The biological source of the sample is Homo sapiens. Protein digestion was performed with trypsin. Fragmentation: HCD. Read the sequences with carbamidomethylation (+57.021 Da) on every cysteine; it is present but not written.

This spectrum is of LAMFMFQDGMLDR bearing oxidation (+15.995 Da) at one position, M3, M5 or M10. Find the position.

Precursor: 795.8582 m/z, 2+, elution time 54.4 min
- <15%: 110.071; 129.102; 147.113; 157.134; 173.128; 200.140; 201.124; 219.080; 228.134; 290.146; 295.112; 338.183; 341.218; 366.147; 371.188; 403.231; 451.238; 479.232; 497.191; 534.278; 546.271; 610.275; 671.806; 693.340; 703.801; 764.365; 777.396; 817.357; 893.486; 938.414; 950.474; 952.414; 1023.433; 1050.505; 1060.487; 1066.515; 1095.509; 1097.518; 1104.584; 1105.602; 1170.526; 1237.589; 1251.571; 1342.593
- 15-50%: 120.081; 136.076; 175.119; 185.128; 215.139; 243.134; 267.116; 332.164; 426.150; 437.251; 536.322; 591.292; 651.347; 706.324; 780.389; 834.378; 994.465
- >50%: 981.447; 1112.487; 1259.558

The modified residue is M3: LAM(ox)FMFQDGMLDR. With the modification on M3 there is a fit to b_3 at 332.164, y_9 at 1112.487 and y_10 at 1259.558; with it on M5 there is not. M3, not M10, is consistent with y_8 at 981.447, y_9 at 1112.487 and y_10 at 1259.558.

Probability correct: 0.99
Labelled peaks: 120.081 imm. F | 157.134 a_2 | 175.119 y_1 | 185.128 b_2 | 219.080 internal AM(ox) | 267.116 internal M(ox)F-CO | 290.146 y_2 | 295.112 internal M(ox)F | 332.164 b_3 | 366.147 internal AM(ox)F | 403.231 y_3 | 426.150 internal M(ox)FM | 451.238 a_4 | 479.232 b_4 | 497.191 internal AM(ox)FM | 591.292 y_5 | 610.275 b_5 | 693.340 b_6-CH4SO | 703.801 y_11++ | 706.324 y_6 | 817.357 y_7-NH3 | 834.378 y_7 | 981.447 y_8 | 1112.487 y_9 | 1259.558 y_10 | 1342.593 y_11-CH4SO